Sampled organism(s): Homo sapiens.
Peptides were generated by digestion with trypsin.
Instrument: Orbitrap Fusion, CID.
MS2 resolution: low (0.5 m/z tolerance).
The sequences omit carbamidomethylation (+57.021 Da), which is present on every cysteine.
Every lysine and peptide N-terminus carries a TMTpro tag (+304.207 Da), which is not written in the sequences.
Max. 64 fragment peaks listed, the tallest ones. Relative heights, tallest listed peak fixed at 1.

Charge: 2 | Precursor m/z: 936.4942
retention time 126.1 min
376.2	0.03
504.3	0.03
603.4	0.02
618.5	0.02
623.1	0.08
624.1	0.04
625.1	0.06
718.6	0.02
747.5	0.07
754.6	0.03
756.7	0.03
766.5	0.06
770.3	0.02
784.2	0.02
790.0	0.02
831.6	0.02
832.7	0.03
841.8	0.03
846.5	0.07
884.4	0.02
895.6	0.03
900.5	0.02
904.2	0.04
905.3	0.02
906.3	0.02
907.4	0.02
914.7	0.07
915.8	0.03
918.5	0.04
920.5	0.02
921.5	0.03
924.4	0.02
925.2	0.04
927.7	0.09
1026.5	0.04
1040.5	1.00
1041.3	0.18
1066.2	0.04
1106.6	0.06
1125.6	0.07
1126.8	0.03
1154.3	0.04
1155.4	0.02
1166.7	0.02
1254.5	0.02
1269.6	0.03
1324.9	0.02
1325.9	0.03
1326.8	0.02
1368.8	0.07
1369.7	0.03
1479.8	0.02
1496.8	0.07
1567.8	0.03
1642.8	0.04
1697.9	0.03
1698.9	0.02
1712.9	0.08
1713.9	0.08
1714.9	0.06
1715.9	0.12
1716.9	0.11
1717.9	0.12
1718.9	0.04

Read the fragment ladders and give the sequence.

The 2+ precursor ion, m/z 936.4942, has neutral mass 1870.974 Da.

The y ions, taken from the C-terminus, build up from water plus a proton (19.018):
y ion 603.4: +584.4 = residues not identified by this step
y ion 766.5: +163.1 = Y
y ion 895.6: +129.1 = E
y ion 1026.5: +130.9 = M
y ion 1125.6: +99.1 = V
y ion 1368.8: +243.2 = possibly D + Q, or E + N, or G + W, or R + S
y ion 1496.8: +128.0 = Q
Gap from the last y ion to MH+: 375.2 = A with the terminal +304.21

b series from the N-terminal end, starting value H+ (1.007):
b1 376.2: +375.2 = A with the terminal +304.21
b2 504.3: +128.1 = Q
b ion 618.5: +114.2 = a mass that would fit N, or G + G
b ion 747.5: +129.0 = E
b ion 846.5: +99.0 = V
b ion 1106.6: +260.1 = possibly E + M, or F + L/I, or L/I + M(+15.99), or P + Y
b ion 1269.6: +163.0 = Y
b ion 1697.9: +428.3 = residues not identified by this step
End of the b ladder to MH+ - H2O: 156.1 = R

Partial sequence: AQ[gap 114.2]EVMEY[gap 428.3]R.

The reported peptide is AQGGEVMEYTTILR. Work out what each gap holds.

114.2: GG, 114.043 by calculation
428.3: TTIL, 428.263 by calculation
Peptide mass: 1870.978 Da (calculated).

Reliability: high, 99%
Ion assignments:
ion	m/z
precursor-H2O^2+	927.7
y9	1125.6
b5	747.5
b6	846.5
y12	1368.8
y13	1496.8
y6	766.5
b8	1106.6
y8	1026.5
y7	895.6
y9 iso1	1126.8
y12 iso1	1369.7
b12-NH3	1567.8
b9	1269.6
b1	376.2
b2	504.3
b13	1697.9
y5	603.4
y13-NH3	1479.8
b13 iso1	1698.9
b4	618.5